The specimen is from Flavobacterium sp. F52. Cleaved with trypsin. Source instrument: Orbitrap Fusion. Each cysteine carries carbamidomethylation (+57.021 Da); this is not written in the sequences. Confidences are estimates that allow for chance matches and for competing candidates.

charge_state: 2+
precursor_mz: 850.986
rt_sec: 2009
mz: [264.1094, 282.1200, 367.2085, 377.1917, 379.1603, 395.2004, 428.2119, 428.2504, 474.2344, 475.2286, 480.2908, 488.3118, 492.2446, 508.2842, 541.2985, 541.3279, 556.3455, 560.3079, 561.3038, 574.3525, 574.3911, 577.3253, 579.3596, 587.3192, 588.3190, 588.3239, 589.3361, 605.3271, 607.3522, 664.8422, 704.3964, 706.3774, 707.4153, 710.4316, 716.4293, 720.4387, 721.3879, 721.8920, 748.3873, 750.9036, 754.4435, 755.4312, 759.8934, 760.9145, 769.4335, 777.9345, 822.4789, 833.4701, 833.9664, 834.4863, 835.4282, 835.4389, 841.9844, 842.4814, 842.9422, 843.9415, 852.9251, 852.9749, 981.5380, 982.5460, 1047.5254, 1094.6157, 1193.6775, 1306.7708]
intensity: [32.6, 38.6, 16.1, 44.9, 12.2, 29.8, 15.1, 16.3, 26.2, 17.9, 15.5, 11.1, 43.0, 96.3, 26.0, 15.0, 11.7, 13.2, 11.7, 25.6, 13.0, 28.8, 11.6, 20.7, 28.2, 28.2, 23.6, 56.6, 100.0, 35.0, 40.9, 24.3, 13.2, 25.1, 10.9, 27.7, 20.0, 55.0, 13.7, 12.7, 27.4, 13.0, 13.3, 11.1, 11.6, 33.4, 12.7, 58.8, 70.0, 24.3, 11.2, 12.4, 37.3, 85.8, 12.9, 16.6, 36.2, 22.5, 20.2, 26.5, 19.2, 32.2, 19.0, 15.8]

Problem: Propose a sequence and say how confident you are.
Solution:
#1 GHSIIVIEHNLDLIK (confidence 99%)

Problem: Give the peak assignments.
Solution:
607.3522,b6+
508.2842,b5+
842.4814,precursor-NH3++
377.1917,b4-H2O+
282.1200,b3+
841.9844,precursor-H2O++
664.8422,b12++
777.9345,b14++
264.1094,b3-H2O+
1094.6157,y9+
395.2004,b4+
720.4387,b7+
710.4316,y12++
834.4863,y7-H2O+
589.3361,b6-H2O+
981.5380,y8+
721.3879,b13++
1193.6775,y10+
367.2085,a4+
1306.7708,y11+
480.2908,a5+
822.4789,y14++
579.3596,a6+
769.4335,b14-NH3++
488.3118,y4+